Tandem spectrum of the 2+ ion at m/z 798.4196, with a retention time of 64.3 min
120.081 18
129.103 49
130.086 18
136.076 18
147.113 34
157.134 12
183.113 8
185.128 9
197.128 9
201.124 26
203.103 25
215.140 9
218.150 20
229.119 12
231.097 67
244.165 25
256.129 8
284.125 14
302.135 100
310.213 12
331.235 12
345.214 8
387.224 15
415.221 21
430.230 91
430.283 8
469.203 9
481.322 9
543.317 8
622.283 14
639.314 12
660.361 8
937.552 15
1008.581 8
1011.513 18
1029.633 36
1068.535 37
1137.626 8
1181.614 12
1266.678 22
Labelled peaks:
147.113	y1 +K
430.230	y4 +PGE
543.317	y5 +I
1011.513	y9
1068.535	y10 +G
1181.614	y11 +L
231.097	b2 +TE
302.135	b3 +A
415.221	b4 +I
129.103	y1-H2O
130.086	y1-NH3
284.125	b3-H2O
203.103	a2
387.224	a4
157.134	internal AI-CO
185.128	internal AI
469.203	internal PNEQ
First choice: TEAILGPNEQIPGEK
Confidence: very high
PTMs: none
Calculated monoisotopic mass: 1594.8203 Da
Precursor error: +2.8 ppm
Explained intensity: 62%
Cleavages seen: 8 of 14
Measured neutral mass: 1594.825 Da

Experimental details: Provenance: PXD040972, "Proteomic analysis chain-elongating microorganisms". Experimental condition: organism: Clostridium kluyveri-dominated enrichment culture; material: cell pellet; medium: mineral medium. Proteins were subjected to digestion with trypsin. Acquisition: HCD on Q Exactive.